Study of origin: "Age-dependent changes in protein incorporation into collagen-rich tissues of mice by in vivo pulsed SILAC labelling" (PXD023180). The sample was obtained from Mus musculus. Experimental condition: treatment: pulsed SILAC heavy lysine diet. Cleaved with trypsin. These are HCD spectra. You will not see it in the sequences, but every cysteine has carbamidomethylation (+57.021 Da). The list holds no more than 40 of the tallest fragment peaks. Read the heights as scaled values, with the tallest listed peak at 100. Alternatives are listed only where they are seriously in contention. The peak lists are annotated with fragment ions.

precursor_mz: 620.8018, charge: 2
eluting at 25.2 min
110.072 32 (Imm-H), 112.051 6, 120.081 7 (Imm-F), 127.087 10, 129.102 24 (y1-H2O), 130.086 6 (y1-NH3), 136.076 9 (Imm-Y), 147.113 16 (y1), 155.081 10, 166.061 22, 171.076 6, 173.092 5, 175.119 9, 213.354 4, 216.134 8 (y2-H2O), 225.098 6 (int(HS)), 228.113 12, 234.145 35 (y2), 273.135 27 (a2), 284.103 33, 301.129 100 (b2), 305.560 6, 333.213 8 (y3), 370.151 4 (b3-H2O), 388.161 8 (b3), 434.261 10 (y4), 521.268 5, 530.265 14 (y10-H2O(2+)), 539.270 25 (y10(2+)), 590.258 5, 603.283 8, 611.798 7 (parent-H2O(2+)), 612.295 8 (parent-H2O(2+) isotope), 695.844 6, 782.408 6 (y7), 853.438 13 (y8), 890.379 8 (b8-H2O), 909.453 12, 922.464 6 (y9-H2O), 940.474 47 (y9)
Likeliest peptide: YHSANSFTVSK (99%)
PTMs: none | Bond coverage: 8 of 10 | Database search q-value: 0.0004 | From protein: Cysteine-rich secretory protein LCCL domain-containing 1 (Crispld1, Q8CGD2) | Protein positions: 378-388 | Protein's organism: Mus musculus | Observed mass: 1239.589 Da | Residues the ladder does not order: N5-F7